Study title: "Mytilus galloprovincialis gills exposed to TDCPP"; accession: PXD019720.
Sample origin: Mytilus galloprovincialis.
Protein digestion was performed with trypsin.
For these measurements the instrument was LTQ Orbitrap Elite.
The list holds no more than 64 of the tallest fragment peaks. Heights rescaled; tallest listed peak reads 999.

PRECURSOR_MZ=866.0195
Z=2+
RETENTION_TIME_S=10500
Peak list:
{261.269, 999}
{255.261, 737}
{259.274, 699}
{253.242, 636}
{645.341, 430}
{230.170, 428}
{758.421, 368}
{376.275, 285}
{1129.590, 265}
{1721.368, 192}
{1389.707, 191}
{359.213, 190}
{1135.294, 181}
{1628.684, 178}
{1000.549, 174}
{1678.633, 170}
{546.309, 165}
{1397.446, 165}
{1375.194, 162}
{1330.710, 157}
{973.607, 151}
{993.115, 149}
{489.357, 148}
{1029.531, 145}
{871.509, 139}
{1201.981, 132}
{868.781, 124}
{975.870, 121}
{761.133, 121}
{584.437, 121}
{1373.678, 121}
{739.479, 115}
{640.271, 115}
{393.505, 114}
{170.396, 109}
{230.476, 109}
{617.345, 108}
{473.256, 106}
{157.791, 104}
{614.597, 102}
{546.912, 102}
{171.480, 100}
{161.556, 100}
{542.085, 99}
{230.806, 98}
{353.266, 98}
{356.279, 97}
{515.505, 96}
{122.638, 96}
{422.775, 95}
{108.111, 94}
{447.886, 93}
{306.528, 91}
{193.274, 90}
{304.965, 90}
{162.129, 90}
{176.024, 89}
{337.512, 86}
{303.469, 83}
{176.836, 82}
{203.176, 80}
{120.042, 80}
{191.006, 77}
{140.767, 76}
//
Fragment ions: 376.28 [y_1 +K[TMT6plex]]; 489.36 [y_2 +I]; 973.61 [y_6]; 359.21 [b_1 +[TMT6plex]-E]; 473.26 [b_2 +N]; 645.34 [b_4 +TA]; 758.42 [b_5 +I]; 871.51 [b_6 +L]; 1000.55 [b_7 +E]; 1129.59 [b_8 +E]; 546.31 [a_3]; 617.35 [a_4]; 230.17 [tag ion]
Peptide call: [TMT6plex]-ENTAILEELIK[TMT6plex]
Confidence in the match: very high
Alternatives: none in contention
Mods: a TMT 6/10/11-plex tag on the N-terminus and a TMT 6/10/11-plex tag on K11
Precursor mass error: +0.8 ppm
Explained intensity: 26%
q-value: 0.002
Protein match: Patched 1 (MGAL_10B005736, A0A8B6DY98)